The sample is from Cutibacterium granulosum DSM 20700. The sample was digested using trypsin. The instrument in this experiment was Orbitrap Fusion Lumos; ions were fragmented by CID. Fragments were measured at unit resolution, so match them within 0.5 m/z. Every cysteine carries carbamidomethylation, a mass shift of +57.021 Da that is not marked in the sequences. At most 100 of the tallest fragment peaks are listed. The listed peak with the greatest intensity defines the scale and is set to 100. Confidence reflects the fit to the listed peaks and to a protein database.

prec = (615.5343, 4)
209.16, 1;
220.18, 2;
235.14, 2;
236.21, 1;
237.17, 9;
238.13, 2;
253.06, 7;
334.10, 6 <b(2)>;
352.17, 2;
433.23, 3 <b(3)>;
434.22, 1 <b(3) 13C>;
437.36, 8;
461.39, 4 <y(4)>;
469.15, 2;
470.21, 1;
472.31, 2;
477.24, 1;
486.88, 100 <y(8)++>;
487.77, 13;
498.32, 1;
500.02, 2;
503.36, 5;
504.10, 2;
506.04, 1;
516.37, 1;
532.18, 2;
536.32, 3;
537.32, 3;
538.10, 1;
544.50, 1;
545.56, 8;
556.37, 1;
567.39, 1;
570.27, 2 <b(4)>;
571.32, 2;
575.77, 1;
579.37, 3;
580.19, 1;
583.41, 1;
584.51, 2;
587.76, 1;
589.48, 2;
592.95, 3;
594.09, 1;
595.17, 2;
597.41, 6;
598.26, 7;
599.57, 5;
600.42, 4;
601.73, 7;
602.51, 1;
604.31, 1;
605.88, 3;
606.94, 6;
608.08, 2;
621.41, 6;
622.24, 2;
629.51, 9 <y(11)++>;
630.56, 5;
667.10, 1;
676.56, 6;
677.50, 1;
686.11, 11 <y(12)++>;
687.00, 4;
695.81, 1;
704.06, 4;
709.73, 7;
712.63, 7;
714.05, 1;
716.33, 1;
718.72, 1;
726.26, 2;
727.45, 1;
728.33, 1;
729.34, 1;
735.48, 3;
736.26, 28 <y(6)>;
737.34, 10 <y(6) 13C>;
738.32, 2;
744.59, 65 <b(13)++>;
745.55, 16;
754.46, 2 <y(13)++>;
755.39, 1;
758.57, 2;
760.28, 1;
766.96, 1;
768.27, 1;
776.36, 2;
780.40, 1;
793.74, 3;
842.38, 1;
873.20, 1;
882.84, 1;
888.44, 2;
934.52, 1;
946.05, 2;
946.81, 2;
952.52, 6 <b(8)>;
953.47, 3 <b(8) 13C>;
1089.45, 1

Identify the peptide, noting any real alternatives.
WM(+15.99)VHGTSHHLGLDVHDCSQAR
Confidence: 98%
Alternatives: none